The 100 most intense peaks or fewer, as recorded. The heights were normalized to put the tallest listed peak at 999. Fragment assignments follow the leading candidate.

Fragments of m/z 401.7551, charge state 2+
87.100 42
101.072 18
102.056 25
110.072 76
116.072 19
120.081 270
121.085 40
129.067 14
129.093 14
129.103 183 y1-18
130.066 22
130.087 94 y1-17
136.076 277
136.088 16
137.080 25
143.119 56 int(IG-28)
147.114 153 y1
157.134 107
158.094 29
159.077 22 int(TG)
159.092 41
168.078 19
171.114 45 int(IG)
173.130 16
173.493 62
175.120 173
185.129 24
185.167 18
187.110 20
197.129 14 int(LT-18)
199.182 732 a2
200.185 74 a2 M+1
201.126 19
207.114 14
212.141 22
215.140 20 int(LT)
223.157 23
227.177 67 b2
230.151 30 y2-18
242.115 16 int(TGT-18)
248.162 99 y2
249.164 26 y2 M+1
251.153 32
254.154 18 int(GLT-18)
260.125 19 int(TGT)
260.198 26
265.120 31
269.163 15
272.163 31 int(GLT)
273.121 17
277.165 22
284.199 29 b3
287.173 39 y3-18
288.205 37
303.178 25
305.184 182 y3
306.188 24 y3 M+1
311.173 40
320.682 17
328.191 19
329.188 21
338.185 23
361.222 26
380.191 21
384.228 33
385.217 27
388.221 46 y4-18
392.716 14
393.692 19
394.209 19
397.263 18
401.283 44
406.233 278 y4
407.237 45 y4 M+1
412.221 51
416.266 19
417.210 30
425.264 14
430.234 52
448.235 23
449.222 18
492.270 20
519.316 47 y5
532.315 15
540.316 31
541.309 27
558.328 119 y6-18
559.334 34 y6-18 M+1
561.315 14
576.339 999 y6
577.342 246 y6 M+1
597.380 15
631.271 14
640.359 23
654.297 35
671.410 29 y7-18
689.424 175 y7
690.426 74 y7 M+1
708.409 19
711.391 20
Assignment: LIGLTGTK (secure)
Mods: none
Theoretical neutral mass: 801.4960 Da
Precursor mass error: -0.4 ppm
Share of listed intensity explained: 63%
Bonds covered: 7 of 7
Observed mass: 801.496 Da
Residues the ladder does not order: none

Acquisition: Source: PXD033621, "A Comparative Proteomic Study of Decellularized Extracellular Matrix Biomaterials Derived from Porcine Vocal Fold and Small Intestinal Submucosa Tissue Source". The sample derives from Sus scrofa. Conditions of this sample: material: vocal fold; treatment: decellularized. Enzyme used for proteolysis: trypsin. Run on Orbitrap Fusion.